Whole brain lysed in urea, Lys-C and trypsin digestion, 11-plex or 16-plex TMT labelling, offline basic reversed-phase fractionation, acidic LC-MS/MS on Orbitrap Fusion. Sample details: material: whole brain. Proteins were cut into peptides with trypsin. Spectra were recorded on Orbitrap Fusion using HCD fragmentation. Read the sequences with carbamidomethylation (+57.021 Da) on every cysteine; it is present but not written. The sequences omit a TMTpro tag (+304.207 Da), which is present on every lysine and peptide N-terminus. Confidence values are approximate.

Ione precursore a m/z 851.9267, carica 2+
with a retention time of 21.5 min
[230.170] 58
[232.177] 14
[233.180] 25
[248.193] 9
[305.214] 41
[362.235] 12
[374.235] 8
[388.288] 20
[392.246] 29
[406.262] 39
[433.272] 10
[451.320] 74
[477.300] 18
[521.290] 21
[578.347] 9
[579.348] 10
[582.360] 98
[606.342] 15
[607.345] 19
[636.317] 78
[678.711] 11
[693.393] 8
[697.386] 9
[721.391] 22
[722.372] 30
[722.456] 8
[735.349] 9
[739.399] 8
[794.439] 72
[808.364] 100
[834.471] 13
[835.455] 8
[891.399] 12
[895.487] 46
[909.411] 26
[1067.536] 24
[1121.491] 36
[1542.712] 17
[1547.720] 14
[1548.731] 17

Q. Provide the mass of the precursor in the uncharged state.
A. Computed: 1701.839 Da. Method: (m/z − 1.00728) × 2.

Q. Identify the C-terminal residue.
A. K, that is, lysine.

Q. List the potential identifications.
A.
* SEDGDTPDMK 0.99

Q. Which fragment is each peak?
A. 808.364 b5+, 582.360 y2+, 636.317 b3+, 451.320 y1+, 794.439 y4+, 895.487 y5+, 305.214 cleaved tag, 1121.491 b8+, 392.246 b1+, 909.411 b6+, 1067.536 y7+, 521.290 b2+, 891.399 b6-H2O+, 697.386 y3+

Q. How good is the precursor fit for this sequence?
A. The expected m/z is 851.9261, making the error +0.7 ppm.

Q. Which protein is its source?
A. Ryanodine receptor 2 (Ryr2, B0LPN4), residues 4784 to 4793 (other genes whose proteins hold it: 1).

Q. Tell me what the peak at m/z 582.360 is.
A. You are looking at y2+ at m/z 582.360, which corresponds to the last 2 residues (MK), charge 1+.

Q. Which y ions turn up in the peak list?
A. y1, y2, y3, y4, y5 and y7.